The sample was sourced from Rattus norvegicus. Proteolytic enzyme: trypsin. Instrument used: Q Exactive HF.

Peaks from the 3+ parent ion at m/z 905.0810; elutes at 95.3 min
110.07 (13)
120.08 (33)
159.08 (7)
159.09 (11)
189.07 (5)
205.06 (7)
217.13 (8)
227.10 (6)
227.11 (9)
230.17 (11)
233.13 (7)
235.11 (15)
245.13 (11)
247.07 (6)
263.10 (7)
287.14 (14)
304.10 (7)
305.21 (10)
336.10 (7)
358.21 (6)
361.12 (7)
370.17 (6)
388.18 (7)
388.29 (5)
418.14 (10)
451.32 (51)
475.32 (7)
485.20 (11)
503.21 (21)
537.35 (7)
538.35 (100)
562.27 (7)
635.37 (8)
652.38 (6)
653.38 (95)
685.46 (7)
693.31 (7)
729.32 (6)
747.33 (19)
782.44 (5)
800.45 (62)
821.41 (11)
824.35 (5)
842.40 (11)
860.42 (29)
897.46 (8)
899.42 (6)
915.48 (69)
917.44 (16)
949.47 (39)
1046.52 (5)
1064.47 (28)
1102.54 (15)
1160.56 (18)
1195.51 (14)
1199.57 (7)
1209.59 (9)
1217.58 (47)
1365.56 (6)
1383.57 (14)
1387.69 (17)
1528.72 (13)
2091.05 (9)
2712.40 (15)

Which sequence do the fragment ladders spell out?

The precursor at m/z 905.0810 with charge 3+ has a neutral mass of 2712.221 Da.

y series | from C-terminus | start H2O + H+ (19.018):
y1 451.32: +432.30 = K(+304.21)
y2 538.35: +87.03 = S
y3 653.38: +115.03 = D
y4 800.45: +147.07 = F
y5 915.48: +115.03 = D
y6 1046.52: +131.04 = M
y(n) 1160.56: +114.04 = tentatively N, or G + G
y(n) 1217.58: +57.02 = G
y(n) 1387.69: +170.11 = a gap that may be A + V, or G + L/I (this step gives no order)
Mass difference, last y ion to MH+: 1325.54 = a gap that this step does not resolve

b ions: N-terminus first, starting mass one proton (1.007):
b2 159.08: +158.07 = a gap that may be A + S, or G + T (this step gives no order)
b3 287.14: +128.06 = Q
b4 388.18: +101.04 = T
b5 503.21: +115.03 = D
b7 747.33: +244.12 = a gap that may be F + P, or L/I + M (this step gives no order)
b8 860.42: +113.09 = L/I
b9 917.44: +57.02 = G
b10 1064.47: +147.03 = M(+15.99)
b11 1195.51: +131.04 = M
b13 1383.57: +188.06 = a gap that may be G + M, or S + T (this step gives no order)

Across the two ladders, b 1195.51 to the complement of y 1387.69: 131.04 = M
Across the two ladders, b 1383.57 to the complement of y 1387.69: 57.02 = G
Across the two ladders, b 1383.57 to the complement of y 1217.58: 113.09 = L/I

What the steps support is <158.07>QTD<244.12>LGM(+15.99)MMGLG<114.04>MDFDSK(+304.21); they leave the rest open. Read L as L or I.

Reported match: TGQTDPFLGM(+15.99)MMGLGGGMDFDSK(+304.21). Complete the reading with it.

158.07: TG, 158.069 by calculation
244.12: PF, 244.121 by calculation
114.04: GG, 114.043 by calculation
The peptide's calculated mass is 2712.223 Da.

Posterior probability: 95%
Interpreted peaks:
538.35,y2
653.38,y3
915.48,y5
800.45,y4
451.32,y1
1217.58,y9
120.08,imm F
860.42,b8
1064.47,b10
503.21,b5
747.33,b7
1160.56,y8
1387.69,y11
917.44,b9
235.11,DF-CO internal
287.14,b3
1195.51,b11
1383.57,b13
842.40,b8-H2O
245.13,PF internal
485.20,b5-H2O
305.21,whole tag
635.37,y3-H2O
897.46,y5-H2O
217.13,PF-CO internal
1199.57,y9-H2O
562.27,PFLGM(+15.99) internal
361.12,GGMD internal
693.31,PFLGM(+15.99)M internal
159.08,b2
304.10,GMD internal
263.10,DF internal
388.18,b4
205.06,GM(+15.99) internal
336.10,GM(+15.99)M internal
247.07,MD internal
729.32,b7-H2O
1365.56,b13-H2O
358.21,PFL internal
370.17,b4-H2O
1046.52,y6
189.07,MG internal
782.44,y4-H2O